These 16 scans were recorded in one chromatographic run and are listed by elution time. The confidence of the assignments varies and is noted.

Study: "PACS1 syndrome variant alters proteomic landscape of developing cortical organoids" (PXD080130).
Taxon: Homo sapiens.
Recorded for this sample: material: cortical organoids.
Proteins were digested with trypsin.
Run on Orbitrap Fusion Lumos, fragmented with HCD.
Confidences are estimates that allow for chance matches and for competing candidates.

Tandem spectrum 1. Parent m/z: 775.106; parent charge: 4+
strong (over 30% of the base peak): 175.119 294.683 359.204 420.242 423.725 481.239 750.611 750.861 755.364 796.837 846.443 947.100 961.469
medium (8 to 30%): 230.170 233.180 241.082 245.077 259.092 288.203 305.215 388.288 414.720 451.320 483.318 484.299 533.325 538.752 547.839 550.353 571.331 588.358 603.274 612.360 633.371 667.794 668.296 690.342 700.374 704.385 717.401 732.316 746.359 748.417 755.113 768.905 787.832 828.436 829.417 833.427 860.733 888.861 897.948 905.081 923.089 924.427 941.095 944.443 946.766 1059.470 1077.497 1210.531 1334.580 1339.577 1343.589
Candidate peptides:
#1 [+304.2071]-DIK[+304.2071]EES[+79.9663]DEEEEDDEESGRLR 0.99
Monoisotopic mass: 3096.3905 Da
Order taken from the database: S6-D7, S16-R18
Assigned peaks: 175.119 = y1+ | 288.203 = y2+ | 588.358 = y5+ | 294.683 = y5++ | 717.401 = y6+ | 359.204 = y6++ | 846.443 = y7+ | 423.725 = y7++ | 961.469 = y8+ | 481.239 = y8++ | 538.752 = y9++ | 603.274 = y10++ | 1334.580 = y11+ | 667.794 = y11++ | 732.316 = y12++ | 796.837 = y13++ | 1339.577 = y19++ | 420.242 = b1+ | 533.325 = b2+ | 483.318 = b3++ | 547.839 = b4++ | 612.360 = b5++ | 484.299 = y4-NH3+ | 571.331 = y5-NH3+ | 700.374 = y6-NH3+ | 828.436 = y7-H2O+ | 829.417 = y7-NH3+ | 414.720 = y7-H2O++ | 944.443 = y8-NH3+ | 1059.470 = y9-NH3+ | 787.832 = y13-H2O++ | 888.861 = y15-H3PO4++ | 704.385 = b7-H3PO4++ | 768.905 = b8-H3PO4++ | 833.427 = b9-H3PO4++ | 897.948 = b10-H3PO4++ | 1077.497 = b13-H3PO4++ | 750.611 = precursor-H3PO4++++ | 241.082 = int. EE-H2O | 245.077 = int. DE | 259.092 = int. EE | 305.215 = whole tag | 668.296 = y11++ iso1 | 750.861 = precursor-H3PO4++++ iso1

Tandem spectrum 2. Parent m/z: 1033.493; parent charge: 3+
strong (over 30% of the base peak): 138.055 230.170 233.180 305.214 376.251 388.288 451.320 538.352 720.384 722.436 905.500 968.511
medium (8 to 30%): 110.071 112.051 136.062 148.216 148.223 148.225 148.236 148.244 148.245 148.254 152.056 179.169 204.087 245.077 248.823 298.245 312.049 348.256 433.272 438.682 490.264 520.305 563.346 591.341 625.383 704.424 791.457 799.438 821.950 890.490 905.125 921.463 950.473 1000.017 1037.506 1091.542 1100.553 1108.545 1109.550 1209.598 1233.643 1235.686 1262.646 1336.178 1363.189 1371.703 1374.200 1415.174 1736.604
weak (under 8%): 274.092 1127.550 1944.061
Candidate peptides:
#1 [+304.2071]-AGSAETESATK[+304.2071]AS[+79.9663]TDNS[+79.9663]PSSK[+304.2071] 0.55
#2 [+304.2071]-AGSAETESATK[+304.2071]AST[+79.9663]DNS[+79.9663]PSSK[+304.2071] 0.40
Assigned peaks (best match): 451.320 = y1+ | 538.352 = y2+ | 625.383 = y3+ | 722.436 = y4+ | 376.251 = b1+ | 433.272 = b2+ | 520.305 = b3+ | 591.341 = b4+ | 720.384 = b5+ | 950.473 = b7+ | 1037.506 = b8+ | 1108.545 = b9+ | 1209.598 = b10+ | 704.424 = y4-H2O+ | 791.457 = y5-H3PO4+ | 905.500 = y6-H3PO4+ | 348.256 = a1+ | 563.346 = a4+ | 305.214 = whole tag | 1109.550 = b9+ iso1

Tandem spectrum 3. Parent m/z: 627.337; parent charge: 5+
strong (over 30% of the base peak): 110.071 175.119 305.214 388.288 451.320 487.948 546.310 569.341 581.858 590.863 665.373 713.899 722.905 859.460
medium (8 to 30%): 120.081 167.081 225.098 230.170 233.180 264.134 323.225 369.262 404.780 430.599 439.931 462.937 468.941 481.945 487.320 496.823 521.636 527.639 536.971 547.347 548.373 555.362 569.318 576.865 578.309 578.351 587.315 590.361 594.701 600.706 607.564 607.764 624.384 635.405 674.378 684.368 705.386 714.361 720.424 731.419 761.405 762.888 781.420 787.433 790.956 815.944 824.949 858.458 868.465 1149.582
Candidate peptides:
#1 [+304.2071]-K[+304.2071]APSTSHSGFPPVANGPRS[+79.9663]PPSLR 0.98
Monoisotopic mass: 3131.6527 Da
Order taken from the database: P3-S4, P12-S19, P20-L23
Assigned peaks: 175.119 = y1+ | 569.341 = y5+ | 714.361 = y13++ | 762.888 = y14++ | 369.262 = b1++ | 404.780 = b2++ | 496.823 = b4++ | 547.347 = b5++ | 590.863 = b6++ | 439.931 = b7+++ | 468.941 = b8+++ | 731.419 = b9++ | 487.948 = b9+++ | 536.971 = b10+++ | 569.318 = b11+++ | 665.373 = y13-H3PO4++ | 713.899 = y14-H3PO4++ | 787.433 = y15-H3PO4++ | 815.944 = y16-H3PO4++ | 859.460 = y17-H3PO4++ | 1149.582 = y23-H3PO4++ | 581.858 = b6-H2O++ | 722.905 = b9-NH3++ | 225.098 = int. SH | 110.071 = imm H | 120.081 = imm F | 305.214 = whole tag

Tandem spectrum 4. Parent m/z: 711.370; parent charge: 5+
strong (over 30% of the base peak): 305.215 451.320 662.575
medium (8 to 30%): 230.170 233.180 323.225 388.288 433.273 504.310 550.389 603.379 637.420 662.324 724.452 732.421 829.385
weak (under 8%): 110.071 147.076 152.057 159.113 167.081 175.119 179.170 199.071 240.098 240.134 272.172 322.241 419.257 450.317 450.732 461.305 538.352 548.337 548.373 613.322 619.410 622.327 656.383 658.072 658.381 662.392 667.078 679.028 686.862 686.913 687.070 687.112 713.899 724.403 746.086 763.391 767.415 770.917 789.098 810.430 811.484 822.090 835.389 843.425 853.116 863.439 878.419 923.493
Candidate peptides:
#1 [+304.2071]-QAVEM[+15.9949]K[+304.2071]NDK[+304.2071]SEEEQS[+79.9663]SSSVK[+304.2071] 0.50
#2 [+304.2071]-QAVEM[+15.9949]K[+304.2071]NDK[+304.2071]S[+79.9663]EEEQSSSSVK[+304.2071] 0.40
#3 [+304.2071]-QAVEM[+15.9949]K[+304.2071]NDK[+304.2071]SEEEQSS[+79.9663]SSVK[+304.2071] 0.05
Assigned peaks (best match): 451.320 = y1+ | 550.389 = y2+ | 637.420 = y3+ | 724.452 = y4+ | 811.484 = y5+ | 433.273 = b1+ | 504.310 = b2+ | 603.379 = b3+ | 732.421 = b4+ | 656.383 = b6++ | 770.917 = b8++ | 658.381 = b9+++ | 619.410 = y3-H2O+ | 548.337 = int. DK[+304.2071] | 305.215 = whole tag

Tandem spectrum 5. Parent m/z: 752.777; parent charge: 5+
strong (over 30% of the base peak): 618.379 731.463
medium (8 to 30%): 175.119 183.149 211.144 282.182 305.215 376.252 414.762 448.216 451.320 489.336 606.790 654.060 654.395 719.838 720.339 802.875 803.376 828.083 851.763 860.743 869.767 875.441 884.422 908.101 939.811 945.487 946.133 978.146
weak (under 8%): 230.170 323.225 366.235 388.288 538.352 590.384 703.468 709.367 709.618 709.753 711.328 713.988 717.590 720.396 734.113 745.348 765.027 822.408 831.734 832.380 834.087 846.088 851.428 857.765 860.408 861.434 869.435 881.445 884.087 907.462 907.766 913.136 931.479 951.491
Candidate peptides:
#1 [+304.2071]-ALELPLAASSIPRPRT[+79.9663]PS[+79.9663]PESHRSPAEGSER 0.55
#2 [+304.2071]-ALELPLAAS[+79.9663]SIPRPRTPS[+79.9663]PESHRSPAEGSER 0.20
#3 [+304.2071]-ALELPLAASS[+79.9663]IPRPRTPS[+79.9663]PESHRSPAEGSER 0.15
#4 something else 0.10
Assigned peaks (best match): 175.119 = y1+ | 448.216 = y4+ | 745.348 = y7+ | 832.380 = y8+ | 606.790 = y11++ | 719.838 = y13++ | 376.252 = b1+ | 489.336 = b2+ | 618.379 = b3+ | 731.463 = b4+ | 711.328 = y13-NH3++ | 802.875 = y15-H3PO4++ | 590.384 = a3+ | 703.468 = a4+ | 183.149 = int. LP-CO | 211.144 = int. LP | 282.182 = int. PLA | 305.215 = whole tag | 720.339 = y13++ iso1 | 803.376 = y15-H3PO4++ iso1

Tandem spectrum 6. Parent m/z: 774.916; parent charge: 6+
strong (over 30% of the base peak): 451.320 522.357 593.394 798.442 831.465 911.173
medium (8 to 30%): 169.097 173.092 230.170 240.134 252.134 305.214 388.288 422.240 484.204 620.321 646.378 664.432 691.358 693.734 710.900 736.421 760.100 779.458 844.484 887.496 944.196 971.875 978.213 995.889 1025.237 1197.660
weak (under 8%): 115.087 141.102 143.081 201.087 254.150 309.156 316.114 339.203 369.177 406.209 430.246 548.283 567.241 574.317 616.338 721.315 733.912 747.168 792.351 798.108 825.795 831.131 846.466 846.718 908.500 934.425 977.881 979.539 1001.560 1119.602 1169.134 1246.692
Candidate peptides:
#1 [+304.2071]-AEDAPAK[+304.2071]EEPK[+304.2071]QADVPAAVTAAAATT[+79.9663]PAAEDAAAK[+304.2071] 0.70
#2 [+304.2071]-AEDAPAK[+304.2071]EEPK[+304.2071]QADVPAAVT[+79.9663]AAAATTPAAEDAAAK[+304.2071] 0.15
#3 [+304.2071]-AEDAPAK[+304.2071]EEPK[+304.2071]QADVPAAVTAAAAT[+79.9663]TPAAEDAAAK[+304.2071] 0.15
Assigned peaks (best match): 451.320 = y1+ | 522.357 = y2+ | 593.394 = y3+ | 664.432 = y4+ | 779.458 = y5+ | 908.500 = y6+ | 979.539 = y7+ | 574.317 = y9++ | 620.321 = b3+ | 691.358 = b4+ | 646.378 = b7++ | 710.900 = b8++ | 693.734 = b11+++ | 736.421 = b12+++ | 760.100 = b13+++ | 798.442 = b14+++ | 1246.692 = b15++ | 831.465 = b15+++ | 887.496 = b17+++ | 911.173 = b18+++ | 944.196 = b19+++ | 977.881 = b20+++ | 1001.560 = b21+++ | 1025.237 = b22+++ | 115.087 = int. AA-CO | 141.102 = int. AP-CO | 143.081 = int. AA | 169.097 = int. AP | 173.092 = int. TA | 201.087 = int. AE | 240.134 = int. APA | 316.114 = int. EDA | 339.203 = int. VPAA | 369.177 = int. PAAE | 484.204 = int. PAAED | 844.484 = int. PK[+304.2071]QAD | 305.214 = whole tag | 978.213 = b20+++ iso1

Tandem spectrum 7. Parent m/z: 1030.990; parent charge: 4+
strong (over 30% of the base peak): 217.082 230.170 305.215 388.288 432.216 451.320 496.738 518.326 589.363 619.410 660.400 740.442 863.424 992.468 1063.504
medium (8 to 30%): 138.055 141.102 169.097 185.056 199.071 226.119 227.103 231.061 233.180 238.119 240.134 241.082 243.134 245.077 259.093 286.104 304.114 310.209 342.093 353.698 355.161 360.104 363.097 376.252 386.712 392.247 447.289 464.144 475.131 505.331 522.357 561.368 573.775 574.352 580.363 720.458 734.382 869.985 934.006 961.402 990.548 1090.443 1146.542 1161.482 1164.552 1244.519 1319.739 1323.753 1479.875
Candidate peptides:
#1 [+304.2071]-SIS[+79.9663]C[+57.0215]EEATC[+57.0215]SDTSESILEEEPQENQK[+304.2071]K[+304.2071] 0.90
Monoisotopic mass: 4119.9323 Da
Order taken from the database: S3-E5, T8-I16, P21-K26
Assigned peaks: 451.320 = y1+ | 1479.875 = y7+ | 740.442 = y7++ | 934.006 = y10++ | 990.548 = y11++ | 392.247 = b1+ | 505.331 = b2+ | 961.402 = b5+ | 1090.443 = b6+ | 1161.482 = b7+ | 574.352 = b3-H3PO4+ | 734.382 = b4-H3PO4+ | 863.424 = b5-H3PO4+ | 992.468 = b6-H3PO4+ | 1063.504 = b7-H3PO4+ | 1164.552 = b8-H3PO4+ | 1244.519 = b8-H2O+ | 286.104 = int. SDT-H2O | 304.114 = int. SDT | 355.161 = int. EPQ | 363.097 = int. C[+57.0215]SD | 464.144 = int. TC[+57.0215]SD | 305.215 = whole tag

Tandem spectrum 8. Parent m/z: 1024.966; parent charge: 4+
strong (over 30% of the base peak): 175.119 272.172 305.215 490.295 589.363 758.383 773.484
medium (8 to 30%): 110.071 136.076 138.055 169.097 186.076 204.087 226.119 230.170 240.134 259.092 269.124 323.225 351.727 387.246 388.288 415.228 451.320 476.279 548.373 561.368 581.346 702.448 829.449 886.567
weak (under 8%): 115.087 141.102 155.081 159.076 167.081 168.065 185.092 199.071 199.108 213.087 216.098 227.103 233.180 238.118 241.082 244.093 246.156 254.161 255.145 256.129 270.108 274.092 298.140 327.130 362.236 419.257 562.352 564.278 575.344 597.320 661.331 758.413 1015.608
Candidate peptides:
#1 [+304.2071]-NGILAIEGTGS[+79.9663]DVDDDM[+15.9949]SGDEK[+304.2071]QDNESNVDPR 0.25
#2 [+304.2071]-NGILAIEGT[+79.9663]GSDVDDDM[+15.9949]SGDEK[+304.2071]QDNESNVDPR 0.25
#3 [+304.2071]-NGILAIEGTGSDVDDDM[+15.9949]SGDEK[+304.2071]QDNES[+79.9663]NVDPR 0.20
#4 [+304.2071]-NGILAIEGTGSDVDDDM[+15.9949]S[+79.9663]GDEK[+304.2071]QDNESNVDPR 0.15
Assigned peaks (best match): 175.119 = y1+ | 272.172 = y2+ | 419.257 = b1+ | 476.279 = b2+ | 589.363 = b3+ | 702.448 = b4+ | 773.484 = b5+ | 886.567 = b6+ | 1015.608 = b7+ | 254.161 = y2-H2O+ | 255.145 = y2-NH3+ | 561.368 = a3+ | 216.098 = int. GTG | 305.215 = whole tag

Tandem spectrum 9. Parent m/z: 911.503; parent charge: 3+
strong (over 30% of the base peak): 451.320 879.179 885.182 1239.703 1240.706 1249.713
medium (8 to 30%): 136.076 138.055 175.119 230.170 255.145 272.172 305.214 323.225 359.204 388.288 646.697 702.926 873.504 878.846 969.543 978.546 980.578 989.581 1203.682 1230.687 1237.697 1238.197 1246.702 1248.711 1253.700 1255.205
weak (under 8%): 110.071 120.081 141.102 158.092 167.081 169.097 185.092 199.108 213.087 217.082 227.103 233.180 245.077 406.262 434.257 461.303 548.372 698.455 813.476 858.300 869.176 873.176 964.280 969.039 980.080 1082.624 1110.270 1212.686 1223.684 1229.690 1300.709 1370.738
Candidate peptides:
#1 [+304.2071]-ELEK[+304.2071]RAS[+79.9663]GQAFELILSPR 0.90
Monoisotopic mass: 2731.4919 Da
Order taken from the database: L2-S7, G8-E12
Assigned peaks: 175.119 = y1+ | 272.172 = y2+ | 359.204 = y3+ | 698.455 = y6+ | 1230.687 = y11+ | 434.257 = b1+ | 158.092 = y1-NH3+ | 255.145 = y2-NH3+ | 1370.738 = y13-H3PO4+ | 980.080 = y15-H3PO4++ | 702.926 = b7-H3PO4++ | 969.039 = b12-H3PO4++ | 406.262 = a1+ | 878.846 = precursor-H3PO4+++ | 120.081 = imm F | 305.214 = whole tag | 969.543 = b12-H3PO4++ iso1 | 980.578 = y15-H3PO4++ iso1

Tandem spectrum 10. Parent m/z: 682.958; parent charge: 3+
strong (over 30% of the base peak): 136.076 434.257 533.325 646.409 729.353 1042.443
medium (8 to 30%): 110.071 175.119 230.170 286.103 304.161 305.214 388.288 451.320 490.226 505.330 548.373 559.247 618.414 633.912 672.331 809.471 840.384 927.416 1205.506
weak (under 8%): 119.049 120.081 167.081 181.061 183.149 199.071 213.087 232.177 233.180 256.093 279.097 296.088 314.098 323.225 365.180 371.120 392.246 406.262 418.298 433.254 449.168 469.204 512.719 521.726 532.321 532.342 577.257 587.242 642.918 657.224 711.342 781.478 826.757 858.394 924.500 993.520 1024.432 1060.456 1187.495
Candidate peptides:
#1 [+304.2071]-EVLYDS[+79.9663]EGLS[+79.9663]GEER 0.99
Monoisotopic mass: 2045.8557 Da
Order taken from the database: S6-L9, G11-E12
Assigned peaks: 175.119 = y1+ | 304.161 = y2+ | 490.226 = y4+ | 657.224 = y5+ | 434.257 = b1+ | 533.325 = b2+ | 646.409 = b3+ | 809.471 = b4+ | 924.500 = b5+ | 559.247 = y5-H3PO4+ | 672.331 = y6-H3PO4+ | 729.353 = y7-H3PO4+ | 365.180 = y7-H3PO4++ | 858.394 = y8-H3PO4+ | 993.520 = b6-H3PO4+ | 406.262 = a1+ | 505.330 = a2+ | 618.414 = a3+ | 781.478 = a4+ | 279.097 = int. YD | 136.076 = imm Y | 305.214 = whole tag

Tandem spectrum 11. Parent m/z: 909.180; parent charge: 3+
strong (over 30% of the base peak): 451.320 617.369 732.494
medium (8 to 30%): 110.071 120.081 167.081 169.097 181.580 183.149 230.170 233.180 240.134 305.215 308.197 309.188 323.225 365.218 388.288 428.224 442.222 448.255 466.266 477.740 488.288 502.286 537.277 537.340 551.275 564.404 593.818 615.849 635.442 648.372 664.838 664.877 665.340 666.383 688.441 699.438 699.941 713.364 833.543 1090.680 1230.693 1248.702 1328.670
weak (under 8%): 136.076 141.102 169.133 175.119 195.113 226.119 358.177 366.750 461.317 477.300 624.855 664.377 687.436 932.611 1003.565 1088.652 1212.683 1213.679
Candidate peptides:
#1 [+304.2071]-RSS[+79.9663]PAAFINPPIGTVTPALK[+304.2071] 0.85
#2 [+304.2071]-RS[+79.9663]SPAAFINPPIGTVTPALK[+304.2071] 0.15
Monoisotopic mass: 2724.5225 Da
Order taken from the database: S2-S3, P4-A5, I8-N9, P11-I12, G13-T14
Assigned peaks (best match): 451.320 = y1+ | 564.404 = y2+ | 635.442 = y3+ | 732.494 = y4+ | 366.750 = y4++ | 833.543 = y5+ | 932.611 = y6+ | 1090.680 = y8+ | 699.438 = y11++ | 461.317 = b1+ | 358.177 = b3++ | 442.222 = b5++ | 477.740 = b6++ | 551.275 = b7++ | 1328.670 = b9+ | 664.838 = b9++ | 713.364 = b10++ | 617.369 = b3-H3PO4+ | 309.188 = b3-H3PO4++ | 1003.565 = b7-H3PO4+ | 502.286 = b7-H3PO4++ | 1230.693 = b9-H3PO4+ | 615.849 = b9-H3PO4++ | 664.377 = b10-H3PO4++ | 141.102 = int. PA-CO | 169.097 = int. PA | 195.113 = int. PP | 240.134 = int. PAA | 308.197 = int. PPI | 365.218 = int. PPIG | 466.266 = int. PPIGT | 120.081 = imm F | 305.215 = whole tag | 664.877 = b10-H3PO4++ iso1 | 665.340 = b9++ iso1 | 699.941 = y11++ iso1

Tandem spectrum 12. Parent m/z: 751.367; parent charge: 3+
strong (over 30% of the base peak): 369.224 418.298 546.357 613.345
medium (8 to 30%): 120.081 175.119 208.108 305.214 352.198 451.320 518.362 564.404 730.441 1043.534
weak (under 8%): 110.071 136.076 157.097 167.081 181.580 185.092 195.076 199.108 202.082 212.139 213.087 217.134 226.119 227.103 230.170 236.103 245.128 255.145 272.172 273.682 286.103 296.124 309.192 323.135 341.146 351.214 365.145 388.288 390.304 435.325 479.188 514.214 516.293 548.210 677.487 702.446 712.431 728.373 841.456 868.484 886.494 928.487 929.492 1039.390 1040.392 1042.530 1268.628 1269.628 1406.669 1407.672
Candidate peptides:
#1 [+304.2071]-LQPSSS[+79.9663]PENSLDPFPPR 0.80
#2 [+304.2071]-LQPSS[+79.9663]SPENSLDPFPPR 0.20
Assigned peaks (best match): 175.119 = y1+ | 272.172 = y2+ | 369.224 = y3+ | 516.293 = y4+ | 613.345 = y5+ | 728.373 = y6+ | 841.456 = y7+ | 928.487 = y8+ | 1042.530 = y9+ | 1268.628 = y11+ | 418.298 = b1+ | 546.357 = b2+ | 730.441 = b4+ | 255.145 = y2-NH3+ | 351.214 = y3-H2O+ | 352.198 = y3-NH3+ | 712.431 = b4-H2O+ | 886.494 = b6-H3PO4+ | 390.304 = a1+ | 518.362 = a2+ | 702.446 = a4+ | 157.097 = int. PS-CO | 167.081 = int. PS-H2O | 185.092 = int. PS | 199.108 = int. PE-CO | 202.082 = int. NS | 213.087 = int. DP | 217.134 = int. PF-CO | 226.119 = int. QP | 227.103 = int. PE | 245.128 = int. PF | 323.135 = int. PEN-H2O | 341.146 = int. PEN | 120.081 = imm F | 305.214 = whole tag | 929.492 = y8+ iso1 | 1269.628 = y11+ iso1

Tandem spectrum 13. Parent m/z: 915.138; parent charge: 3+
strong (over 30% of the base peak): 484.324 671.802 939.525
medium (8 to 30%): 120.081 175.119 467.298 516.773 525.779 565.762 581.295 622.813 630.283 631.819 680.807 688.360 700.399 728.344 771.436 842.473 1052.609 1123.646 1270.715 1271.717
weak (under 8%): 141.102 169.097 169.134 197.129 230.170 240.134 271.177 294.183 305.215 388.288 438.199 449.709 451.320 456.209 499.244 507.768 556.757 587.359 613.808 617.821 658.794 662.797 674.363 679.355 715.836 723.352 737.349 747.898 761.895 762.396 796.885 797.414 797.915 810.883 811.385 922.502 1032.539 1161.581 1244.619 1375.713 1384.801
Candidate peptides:
#1 [+304.2071]-RGS[+79.9663]SGSVDETLFALPAASEPVIR 0.90
#2 [+304.2071]-RGSSGS[+79.9663]VDETLFALPAASEPVIR 0.05
Monoisotopic mass: 2742.3914 Da
Order taken from the database: R1-D8, S18-E19, P20-I22
Assigned peaks (best match): 175.119 = y1+ | 484.324 = y4+ | 700.399 = y6+ | 771.436 = y7+ | 842.473 = y8+ | 939.525 = y9+ | 1052.609 = y10+ | 1123.646 = y11+ | 1270.715 = y12+ | 565.762 = b8++ | 630.283 = b9++ | 680.807 = b10++ | 737.349 = b11++ | 810.883 = b12++ | 271.177 = y2-NH3+ | 467.298 = y4-NH3+ | 922.502 = y9-NH3+ | 587.359 = b3-H3PO4+ | 294.183 = b3-H3PO4++ | 811.385 = b5-H2O+ | 449.709 = b6-H2O++ | 499.244 = b7-H2O++ | 1032.539 = b8-H3PO4+ | 516.773 = b8-H3PO4++ | 556.757 = b8-H2O++ | 1161.581 = b9-H3PO4+ | 581.295 = b9-H3PO4++ | 631.819 = b10-H3PO4++ | 671.802 = b10-H2O++ | 1375.713 = b11-H3PO4+ | 688.360 = b11-H3PO4++ | 728.344 = b11-H2O++ | 761.895 = b12-H3PO4++ | 797.414 = b13-H3PO4++ | 141.102 = int. PA-CO | 169.097 = int. PA | 169.134 = int. PV-CO | 197.129 = int. PV | 240.134 = int. PAA | 456.209 = int. PAASE | 120.081 = imm F | 305.215 = whole tag | 762.396 = b12-H3PO4++ iso1 | 797.915 = b13-H3PO4++ iso1 | 1271.717 = y12+ iso1

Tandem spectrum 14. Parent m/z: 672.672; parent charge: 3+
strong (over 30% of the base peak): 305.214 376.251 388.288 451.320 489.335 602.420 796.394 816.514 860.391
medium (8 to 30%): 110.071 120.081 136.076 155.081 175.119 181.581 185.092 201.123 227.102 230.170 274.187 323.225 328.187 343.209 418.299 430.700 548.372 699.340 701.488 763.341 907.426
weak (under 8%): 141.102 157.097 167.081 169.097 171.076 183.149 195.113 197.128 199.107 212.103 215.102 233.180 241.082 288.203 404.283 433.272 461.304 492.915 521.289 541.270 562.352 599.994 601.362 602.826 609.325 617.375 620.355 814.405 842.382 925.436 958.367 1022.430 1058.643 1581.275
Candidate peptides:
#1 [+304.2071]-AILVDLEPGTM[+15.9949]DS[+79.9663]VR 0.98
Monoisotopic mass: 2014.9971 Da
Order taken from the database: L6-E7, P8-S13
Assigned peaks: 175.119 = y1+ | 274.187 = y2+ | 958.367 = y8+ | 376.251 = b1+ | 489.335 = b2+ | 602.420 = b3+ | 701.488 = b4+ | 816.514 = b5+ | 1058.643 = b7+ | 343.209 = y3-H3PO4+ | 763.341 = y7-H3PO4+ | 860.391 = y8-H3PO4+ | 430.700 = y8-H3PO4++ | 328.187 = int. LVD | 305.214 = whole tag

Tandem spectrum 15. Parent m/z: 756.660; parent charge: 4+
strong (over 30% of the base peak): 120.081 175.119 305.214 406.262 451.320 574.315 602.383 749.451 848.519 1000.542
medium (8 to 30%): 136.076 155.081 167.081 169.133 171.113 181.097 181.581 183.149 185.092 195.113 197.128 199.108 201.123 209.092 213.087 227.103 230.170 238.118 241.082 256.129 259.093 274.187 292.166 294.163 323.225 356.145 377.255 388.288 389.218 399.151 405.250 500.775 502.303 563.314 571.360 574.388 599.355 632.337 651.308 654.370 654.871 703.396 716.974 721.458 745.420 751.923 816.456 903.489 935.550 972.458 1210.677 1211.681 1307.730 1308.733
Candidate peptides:
#1 [+304.2071]-TPVFVSPTPPPPPPPLPSALS[+79.9663]TSSLR 0.95
Monoisotopic mass: 3022.6105 Da
Order taken from the database: P2-V3, P7-S21, T22-L25
Assigned peaks: 175.119 = y1+ | 563.314 = y5+ | 406.262 = b1+ | 602.383 = b3+ | 749.451 = b4+ | 848.519 = b5+ | 935.550 = b6+ | 632.337 = y6-H3PO4+ | 745.420 = y7-H3PO4+ | 816.456 = y8-H3PO4+ | 903.489 = y9-H3PO4+ | 1000.542 = y10-H3PO4+ | 500.775 = y10-H3PO4++ | 1210.677 = y12-H3PO4+ | 1307.730 = y13-H3PO4+ | 654.370 = y13-H3PO4++ | 574.388 = a3+ | 721.458 = a4+ | 167.081 = int. SP-H2O | 169.133 = int. PV-CO | 171.113 = int. PT-CO | 181.097 = int. PT-H2O | 185.092 = int. SP | 195.113 = int. PP | 197.128 = int. PV | 199.108 = int. PT | 201.123 = int. SL | 238.118 = int. PSA-H2O | 256.129 = int. PSA | 292.166 = int. PPP | 389.218 = int. PPPP | 405.250 = int. PPPL | 502.303 = int. PPPPL | 599.355 = int. PPPPPL | 120.081 = imm F | 305.214 = whole tag | 654.871 = y13-H3PO4++ iso1 | 1211.681 = y12-H3PO4+ iso1 | 1308.733 = y13-H3PO4+ iso1

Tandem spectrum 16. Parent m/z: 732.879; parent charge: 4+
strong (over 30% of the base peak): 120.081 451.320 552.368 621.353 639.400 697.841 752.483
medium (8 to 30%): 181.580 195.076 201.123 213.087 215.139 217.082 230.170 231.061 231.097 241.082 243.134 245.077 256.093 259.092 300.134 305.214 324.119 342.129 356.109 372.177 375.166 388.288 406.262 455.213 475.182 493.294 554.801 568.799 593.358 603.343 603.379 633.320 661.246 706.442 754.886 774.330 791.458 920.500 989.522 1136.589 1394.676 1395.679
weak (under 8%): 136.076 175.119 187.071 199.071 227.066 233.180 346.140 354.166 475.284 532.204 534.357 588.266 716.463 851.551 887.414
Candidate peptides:
#1 [+304.2071]-TSQIGES[+79.9663]FEEILEETVISTK[+304.2071] 0.99
Monoisotopic mass: 2927.4914 Da
Order taken from the database: I4-G5, S7-T15
Assigned peaks: 451.320 = y1+ | 552.368 = y2+ | 639.400 = y3+ | 752.483 = y4+ | 851.551 = y5+ | 406.262 = b1+ | 493.294 = b2+ | 621.353 = b3+ | 791.458 = b5+ | 920.500 = b6+ | 534.357 = y2-H2O+ | 475.284 = b2-H2O+ | 603.343 = b3-H2O+ | 989.522 = b7-H3PO4+ | 1136.589 = b8-H3PO4+ | 1394.676 = b10-H3PO4+ | 593.358 = a3+ | 187.071 = int. GE | 201.123 = int. TV | 213.087 = int. ET-H2O | 215.139 = int. EI-CO | 231.097 = int. ET | 241.082 = int. EE-H2O | 243.134 = int. EI | 259.092 = int. EE | 354.166 = int. EEI-H2O | 372.177 = int. EEI | 120.081 = imm F | 305.214 = whole tag | 1395.679 = b10-H3PO4+ iso1